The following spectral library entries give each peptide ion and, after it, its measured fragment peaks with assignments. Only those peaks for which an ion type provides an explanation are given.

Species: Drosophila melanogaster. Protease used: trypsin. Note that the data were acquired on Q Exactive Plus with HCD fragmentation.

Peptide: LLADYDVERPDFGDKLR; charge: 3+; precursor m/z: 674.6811
1) 898.43/100 "y_15++"
2) 199.18/37 "a_2"
3) 805.40/23 "y_13++"
4) 862.92/21 "y_14++"
5) 227.18/18 "b_2"
6) 954.98/13 "y_16++"
7) 666.36/11 "y_11++"
8) 416.30/8 "y_3"
9) 723.87/7 "y_12++"
10) 735.41/7 "y_6"
11) 552.30/4 "y_9++"
12) 889.92/4 "y_15-NH3++"
13) 616.82/4 "y_10++"
14) 175.12/3 "y_1"
15) 889.43/3 "y_15-H2O++"
16) 298.21/3 "b_3"
17) 300.16/2 "int LAD"
18) 185.13/2 "int LA"
19) 413.24/2 "b_4"
20) 279.10/1 "int DY"
21) 947.49/1 "y_8"
22) 796.88/1 "y_13-NH3++"
23) 157.13/1 "int LA-CO"
Conf.: almost certain

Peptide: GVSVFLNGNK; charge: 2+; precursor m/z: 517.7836
1) 129.10/100 "a_2"
2) 86.10/60 "Imm-L/I"
3) 72.08/55 "Imm-V"
4) 692.37/47 "y_6"
5) 157.10/37 "b_2"
6) 878.47/33 "y_8"
7) 159.11/19 "int VS-CO"
8) 545.30/15 "y_5"
9) 226.12/14 "b_3-H2O"
10) 120.08/14 "Imm-F"
11) 244.13/12 "b_3"
12) 84.08/12 "Imm-K-NH3"
13) 187.11/11 "int VS"
14) 432.22/10 "y_4"
15) 147.11/10 "y_1"
16) 325.19/8 "b_4-H2O"
17) 791.44/8 "y_7"
18) 318.18/6 "y_3"
19) 261.16/5 "y_2"
20) 334.18/4 "int SVF"
21) 415.19/4 "y_4-NH3"
22) 346.69/4 "y_6++"
23) 130.09/3 "y_1-NH3"
24) 228.13/3 "int LN"
25) 774.41/3 "b_8"
26) 675.35/3 "y_6-NH3"
27) 508.78/2 "parent-H2O++"
28) 87.06/2 "Imm-N"
29) 447.26/2 "int SVFL"
Conf.: almost certain

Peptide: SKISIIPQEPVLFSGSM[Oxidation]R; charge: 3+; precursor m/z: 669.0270
1) 700.31/100 "y_6"
2) 355.16/99 "int PQE"
3) 642.42/87 "b_6"
4) 1009.51/76 "y_9"
5) 553.24/72 "y_5"
6) 813.39/70 "y_7"
7) 175.12/52 "y_1"
8) 636.31/43 "y_6-CH4SO"
9) 945.52/38 "y_9-CH4SO"
10) 996.57/37 "b_9"
11) 505.26/36 "y_9++"
12) 749.40/36 "y_7-CH4SO"
13) 529.33/35 "b_5"
14) 682.34/29 "y_12++"
15) 466.21/28 "y_4"
16) 624.41/25 "b_6-H2O"
17) 1192.69/17 "b_11"
18) 614.42/16 "a_6"
19) 452.21/16 "int PQEP"
20) 664.37/16 "int PQEPVL"
21) 913.47/16 "y_8 M+1"
22) 310.21/16 "int PVL"
23) 551.28/15 "int PQEPV"
24) 342.15/15 "y_6-NH3++"
25) 867.53/15 "b_8"
26) 1138.56/15 "y_10"
27) 912.46/14 "y_8"
28) 216.13/14 "b_2"
29) 402.21/13 "y_4-CH4SO"
30) 329.22/13 "b_3"
31) 442.30/12 "int KISI"
32) 848.47/12 "y_8-CH4SO"
Conf.: highly likely

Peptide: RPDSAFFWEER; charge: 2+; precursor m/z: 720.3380
1) 175.12/100 "y_1"
2) 711.83/93 "parent-NH3++"
3) 304.16/69 "y_2"
4) 369.19/67 "b_3"
5) 1071.49/57 "y_8"
6) 120.08/47 "Imm-F"
7) 711.33/45 "parent-H2O++"
8) 1136.52/44 "b_9"
9) 1283.57/29 "y_10"
10) 254.16/26 "b_2"
11) 157.11/25 "y_1-H2O"
12) 102.06/21 "Imm-E"
13) 1186.52/20 "y_9"
14) 821.39/13 "b_7"
15) 158.09/13 "y_1-NH3"
16) 112.09/13 "Imm-R-NH3"
17) 619.29/12 "y_4"
18) 1265.56/12 "b_10"
19) 1007.47/11 "b_8"
20) 159.09/10 "Imm-W"
Conf.: almost certain

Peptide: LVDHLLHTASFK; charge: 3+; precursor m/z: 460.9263
1) 185.17/100 "a_2"
2) 129.10/61 "y_1-H2O"
3) 110.07/58 "Imm-H"
4) 584.81/41 "y_10++"
5) 253.09/41 "int DH"
6) 147.11/40 "y_1"
7) 120.08/38 "Imm-F"
8) 527.30/37 "y_9++"
9) 803.44/32 "y_7"
10) 130.09/28 "y_1-NH3"
11) 575.80/26 "y_10-H2O++"
12) 634.34/26 "y_11++"
13) 366.18/25 "int DHL"
14) 553.30/23 "y_5"
15) 690.36/22 "y_6"
16) 916.52/21 "y_8"
17) 213.16/19 "b_2"
18) 535.29/14 "y_5-H2O"
19) 251.15/14 "int HL"
20) 454.92/12 "parent-H2O+++"
21) 381.21/12 "y_3"
22) 294.18/12 "y_2"
23) 452.25/12 "y_4"
24) 479.26/10 "int DHLL"
25) 352.16/9 "int VDH"
26) 625.34/9 "y_11-H2O++"
27) 414.74/8 "b_7++"
28) 518.29/8 "y_9-H2O++"
29) 544.30/7 "b_10++"
30) 578.33/7 "b_5"
31) 691.41/7 "b_6"
32) 345.68/7 "y_6++"
33) 225.10/7 "int DH-CO"
34) 437.25/6 "a_4"
35) 465.24/6 "b_4"
36) 336.68/5 "y_6-H2O++"
37) 550.33/5 "a_5"
38) 423.23/5 "y_11+++"
39) 223.15/5 "int HL-CO"
40) 785.43/5 "y_7-H2O"
41) 491.78/5 "b_9-H2O++"
42) 672.35/4 "y_6-H2O"
Conf.: almost certain